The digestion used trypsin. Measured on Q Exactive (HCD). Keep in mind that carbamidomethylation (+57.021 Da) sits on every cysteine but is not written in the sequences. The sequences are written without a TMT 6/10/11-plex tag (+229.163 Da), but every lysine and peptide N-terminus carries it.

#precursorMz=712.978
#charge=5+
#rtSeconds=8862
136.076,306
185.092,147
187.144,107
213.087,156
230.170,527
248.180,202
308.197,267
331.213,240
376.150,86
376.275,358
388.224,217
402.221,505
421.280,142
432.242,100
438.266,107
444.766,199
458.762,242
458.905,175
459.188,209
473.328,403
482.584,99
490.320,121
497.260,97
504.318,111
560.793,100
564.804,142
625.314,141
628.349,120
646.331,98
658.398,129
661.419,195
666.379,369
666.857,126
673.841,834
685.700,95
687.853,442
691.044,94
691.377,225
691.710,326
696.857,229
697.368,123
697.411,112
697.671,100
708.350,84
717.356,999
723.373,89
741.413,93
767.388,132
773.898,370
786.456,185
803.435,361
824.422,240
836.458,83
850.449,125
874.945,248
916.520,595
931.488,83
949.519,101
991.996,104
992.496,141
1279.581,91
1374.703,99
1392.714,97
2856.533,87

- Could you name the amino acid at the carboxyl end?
  K, that is, lysine.

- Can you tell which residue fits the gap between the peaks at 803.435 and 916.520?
  Peak-to-peak difference 113.085; matches leucine or isoleucine (L/I), residue mass 113.084.

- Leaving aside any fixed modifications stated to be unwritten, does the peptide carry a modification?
  Negative.

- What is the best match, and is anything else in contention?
  AHLDHIPDYTPPLLTTISPEQESDERK
How sure: near certain, 99%

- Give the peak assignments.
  {"717.36": "y10^2", "673.84": "y9^2", "916.52": "b6", "230.17": "whole tag", "402.22": "b5^2", "687.85": "b10-H2O^2", "773.90": "y11^2", "666.38": "b4", "803.44": "b5", "376.28": "y1", "691.71": "y16^3+i", "136.08": "imm(Y)", "308.20": "int PPL", "874.95": "y13^2", "458.76": "b6^2", "331.21": "y3^2", "824.42": "y12^2", "696.86": "b10^2", "691.38": "y16^3", "661.42": "y3", "213.09": "int PD", "185.09": "int SP", "421.28": "int PPLL", "564.80": "b8^2", "625.31": "y8^2", "850.45": "b13^2", "438.27": "b2", "560.79": "y7^2", "432.24": "y5^2", "1374.70": "b10-H2O", "646.33": "b9^2", "497.26": "b11^3", "1392.71": "b10", "376.15": "int PDY", "708.35": "y10-H2O^2", "931.49": "y14^2"}

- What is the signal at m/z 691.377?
  It is y16^3 at m/z 691.377: the last 16 residues (PLLTTISPEQESDERK), charge 3+.